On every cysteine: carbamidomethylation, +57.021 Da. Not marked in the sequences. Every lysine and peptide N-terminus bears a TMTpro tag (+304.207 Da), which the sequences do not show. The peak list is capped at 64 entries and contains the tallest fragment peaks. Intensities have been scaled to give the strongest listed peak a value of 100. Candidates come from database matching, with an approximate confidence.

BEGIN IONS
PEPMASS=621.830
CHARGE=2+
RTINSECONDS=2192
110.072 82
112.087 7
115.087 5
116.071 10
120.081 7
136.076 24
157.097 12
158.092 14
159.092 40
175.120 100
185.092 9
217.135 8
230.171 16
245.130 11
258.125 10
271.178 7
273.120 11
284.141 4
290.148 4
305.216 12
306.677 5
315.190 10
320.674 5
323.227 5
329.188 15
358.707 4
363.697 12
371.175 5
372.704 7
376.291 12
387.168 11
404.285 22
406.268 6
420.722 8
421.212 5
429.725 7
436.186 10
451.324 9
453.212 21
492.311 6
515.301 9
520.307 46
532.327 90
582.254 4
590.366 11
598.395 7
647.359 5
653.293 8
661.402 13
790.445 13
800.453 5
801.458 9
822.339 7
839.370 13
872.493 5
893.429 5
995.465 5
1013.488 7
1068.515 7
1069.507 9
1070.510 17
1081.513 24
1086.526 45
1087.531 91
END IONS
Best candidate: VWAEYDR, very high, 99%
Mods: only the fixed ones; Chemical formula: C51[13C]7H84N12[15N]2O16; Explained intensity: 35%; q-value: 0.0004; Source protein: Voltage-dependent R-type calcium channel subunit alpha-1E (Cacna1e, Q61290); Location: 1750-1756; Organism: Mus musculus; Precursor neutral mass: 1241.645 Da; Order not shown by the fragments: none
Fragment assignments: 175.120: y1 | 290.148: y2 | 453.212: y3 | 582.254: y4 | 653.293: y5 | 839.370: y6 | 404.285: b1 | 590.366: b2 | 661.402: b3 | 790.445: b4 | 158.092: y1-NH3 | 273.120: y2-NH3 | 436.186: y3-NH3 | 822.339: y6-NH3 | 376.291: a1 | 387.168: int(WAE) | 112.087: imm. R-NH3 | 136.076: imm. Y | 159.092: imm. W | 305.216: tag ion

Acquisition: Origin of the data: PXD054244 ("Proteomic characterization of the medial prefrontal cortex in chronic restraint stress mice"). Origin (species): Mus musculus. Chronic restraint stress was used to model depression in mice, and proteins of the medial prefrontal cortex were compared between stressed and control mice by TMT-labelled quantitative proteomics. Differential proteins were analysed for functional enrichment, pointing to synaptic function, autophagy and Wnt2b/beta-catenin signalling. The sample: material: medial prefrontal cortex. Protein digestion was performed with trypsin. Instrument: Orbitrap Fusion Lumos.